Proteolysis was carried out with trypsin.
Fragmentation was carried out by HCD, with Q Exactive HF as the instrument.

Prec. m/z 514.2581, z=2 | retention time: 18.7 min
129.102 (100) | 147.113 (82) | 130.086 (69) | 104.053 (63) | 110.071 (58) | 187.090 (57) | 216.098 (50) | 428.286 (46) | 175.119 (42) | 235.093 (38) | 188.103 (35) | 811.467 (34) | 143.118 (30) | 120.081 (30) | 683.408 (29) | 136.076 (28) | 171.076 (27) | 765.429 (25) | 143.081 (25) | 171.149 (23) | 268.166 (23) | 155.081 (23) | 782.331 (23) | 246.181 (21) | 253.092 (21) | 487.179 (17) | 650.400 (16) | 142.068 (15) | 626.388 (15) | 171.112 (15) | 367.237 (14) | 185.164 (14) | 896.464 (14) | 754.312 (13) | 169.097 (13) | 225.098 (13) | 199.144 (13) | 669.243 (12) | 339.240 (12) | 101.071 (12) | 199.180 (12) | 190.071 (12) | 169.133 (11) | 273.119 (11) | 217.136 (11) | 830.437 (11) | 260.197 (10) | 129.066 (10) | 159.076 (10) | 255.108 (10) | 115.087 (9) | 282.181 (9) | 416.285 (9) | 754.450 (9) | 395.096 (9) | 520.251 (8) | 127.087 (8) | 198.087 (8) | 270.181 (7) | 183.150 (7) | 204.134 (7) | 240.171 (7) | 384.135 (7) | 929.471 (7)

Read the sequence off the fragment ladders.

Precursor: m/z 514.2581; charge: 2+; neutral mass: 1026.502 Da.

In the y series, reading runs from the C-terminus and begins at water plus a proton (19.018):
y1 147.113: +128.095 = K
y2 246.181: +99.068 = V
y4 416.285: +170.104 = a gap that fits A + V, or G + L/I (order open)
y6 650.400: +234.115 = a gap that fits A + Y, or F + S, or H + P (order open)
y7 765.429: +115.029 = D
y8 896.464: +131.035 = M
Last y ion to whole peptide (MH+): 131.04 = M

From a start of one proton (1.007), the b ions read from the N-terminal end:
b 669.243: +668.236 = a stretch of undetermined residues
b 782.331: +113.088 = L/I
How far from the last b ion to MH+ minus water? 227.17 = a gap that fits K + V (order open)

b 669.243 plus y 416.285 differs from the neutral mass plus two protons by 57.01 = G

Result: MMD(234.115 Da)GLVK, incomplete where a mass is shown. L is written for L/I.

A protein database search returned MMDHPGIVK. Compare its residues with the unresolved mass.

Gap 234.115 -> HP (234.112)
Calculated mass 1026.499 Da; observed 1026.502 Da.

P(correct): 99%
Annotated peaks: 129.102 y1-H2O, 147.113 y1, 130.086 y1-NH3, 104.053 imm. M, 110.071 imm. H, 235.093 a2, 765.429 y7, 268.166 PGI internal, 782.331 b7, 246.181 y2, 650.400 y6, 367.237 PGIV internal, 896.464 y8, 669.243 b6, 416.285 y4, 270.181 GIV internal, 384.135 MDH internal